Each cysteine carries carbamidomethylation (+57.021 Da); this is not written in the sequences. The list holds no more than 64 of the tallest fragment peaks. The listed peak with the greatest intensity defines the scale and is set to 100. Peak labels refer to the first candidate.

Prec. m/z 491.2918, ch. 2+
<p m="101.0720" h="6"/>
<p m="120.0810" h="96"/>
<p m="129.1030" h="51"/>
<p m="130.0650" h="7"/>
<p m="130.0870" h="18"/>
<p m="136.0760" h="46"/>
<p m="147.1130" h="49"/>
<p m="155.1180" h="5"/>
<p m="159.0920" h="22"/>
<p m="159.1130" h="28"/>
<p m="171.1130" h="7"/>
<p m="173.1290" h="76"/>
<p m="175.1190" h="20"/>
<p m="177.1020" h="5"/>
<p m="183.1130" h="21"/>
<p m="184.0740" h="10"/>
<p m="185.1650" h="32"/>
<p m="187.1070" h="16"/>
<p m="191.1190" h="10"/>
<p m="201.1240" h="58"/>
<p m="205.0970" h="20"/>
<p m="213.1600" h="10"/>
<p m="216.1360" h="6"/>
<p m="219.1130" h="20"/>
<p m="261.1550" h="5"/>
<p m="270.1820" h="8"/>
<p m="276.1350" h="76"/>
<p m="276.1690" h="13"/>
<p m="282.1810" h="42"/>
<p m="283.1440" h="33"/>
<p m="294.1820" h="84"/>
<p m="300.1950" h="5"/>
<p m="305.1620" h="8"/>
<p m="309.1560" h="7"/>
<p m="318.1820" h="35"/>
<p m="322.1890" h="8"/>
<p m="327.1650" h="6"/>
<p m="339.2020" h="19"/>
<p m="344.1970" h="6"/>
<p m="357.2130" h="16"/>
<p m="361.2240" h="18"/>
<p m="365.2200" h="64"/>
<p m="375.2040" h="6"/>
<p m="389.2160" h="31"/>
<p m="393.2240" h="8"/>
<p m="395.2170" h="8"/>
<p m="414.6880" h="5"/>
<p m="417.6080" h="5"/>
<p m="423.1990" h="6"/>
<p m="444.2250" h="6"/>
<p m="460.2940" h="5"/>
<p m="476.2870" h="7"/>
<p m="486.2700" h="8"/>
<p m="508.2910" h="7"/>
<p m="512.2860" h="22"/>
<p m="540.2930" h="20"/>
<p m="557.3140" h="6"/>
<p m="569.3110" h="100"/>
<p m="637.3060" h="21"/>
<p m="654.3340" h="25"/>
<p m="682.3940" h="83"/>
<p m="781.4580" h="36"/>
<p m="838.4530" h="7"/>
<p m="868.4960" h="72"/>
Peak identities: 120.0810 = imm(F) | 129.1030 = y1-H2O | 130.0870 = y1-NH3 | 147.1130 = y1 | 159.1130 = internal-SV-CO | 171.1130 = internal-LG | 173.1290 = a2 | 177.1020 = internal-GF-CO | 183.1130 = b2-H2O | 185.1650 = internal-VL-CO | 187.1070 = internal-SV | 191.1190 = internal-FA-CO | 201.1240 = b2 | 205.0970 = internal-GF | 213.1600 = internal-VL | 219.1130 = internal-FA | 270.1820 = internal-VLG | 276.1350 = internal-GFA | 276.1690 = y2-H2O | 282.1810 = b3-H2O | 294.1820 = y2 | 300.1950 = b3 | 318.1820 = internal-LGF | 357.2130 = internal-SVLG | 365.2200 = y3 | 512.2860 = y4 | 569.3110 = y5 | 682.3940 = y6 | 781.4580 = y7 | 868.4960 = y8
Possible sequences: {"ISVLGFAFK": 0.99}
Monoisotopic mass: 980.5695 Da
Precursor mass error: -0.5 ppm
Intensity explained: 74%
Source protein: UDP-glucose 6-dehydrogenase (NCU08228, Q7S3L5)
Protein positions: 455-463
Taxon: Neurospora crassa
Measured neutral mass: 980.569 Da
Residues whose order the peaks leave open: none

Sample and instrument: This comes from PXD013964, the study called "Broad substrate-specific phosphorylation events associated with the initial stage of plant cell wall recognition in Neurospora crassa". Sample source (organism): Neurospora crassa. Cleaved with trypsin. The instrument was Q Exactive.